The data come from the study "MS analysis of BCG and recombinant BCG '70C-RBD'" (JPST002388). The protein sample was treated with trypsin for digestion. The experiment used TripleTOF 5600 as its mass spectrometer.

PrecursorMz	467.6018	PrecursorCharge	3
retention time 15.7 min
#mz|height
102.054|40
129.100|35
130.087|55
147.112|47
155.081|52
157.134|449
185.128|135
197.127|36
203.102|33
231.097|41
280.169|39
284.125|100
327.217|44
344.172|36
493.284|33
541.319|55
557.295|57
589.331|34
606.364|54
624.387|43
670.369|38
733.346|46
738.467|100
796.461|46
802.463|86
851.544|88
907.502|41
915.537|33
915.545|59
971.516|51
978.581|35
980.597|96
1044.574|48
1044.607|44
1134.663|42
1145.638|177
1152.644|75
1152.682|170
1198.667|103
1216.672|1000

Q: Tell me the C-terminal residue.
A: K, that is, lysine.

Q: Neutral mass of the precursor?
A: 1399.784 Da = 3 × (m/z − 1.00728).

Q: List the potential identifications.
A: AIATEIGRPVM[Oxidation]VK, secure, 99%

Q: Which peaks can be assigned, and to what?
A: 147.112 = y1, 589.331 = y5, 802.463 = y7, 915.545 = y8, 1044.574 = y9, 1145.638 = y10, 1216.672 = y11, 185.128 = b2, 129.100 = y1-18, 130.087 = y1-17, 851.544 = y8-64, 1198.667 = y11-18, 157.134 = a2, 197.127 = PV internal, 203.102 = TE-28 internal, 231.097 = TE internal, 102.054 = immonium E

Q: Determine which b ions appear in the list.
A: b2.

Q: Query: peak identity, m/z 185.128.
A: Ion b2 is the peak at m/z 185.128: the first 2 residues (AI), charge 1+.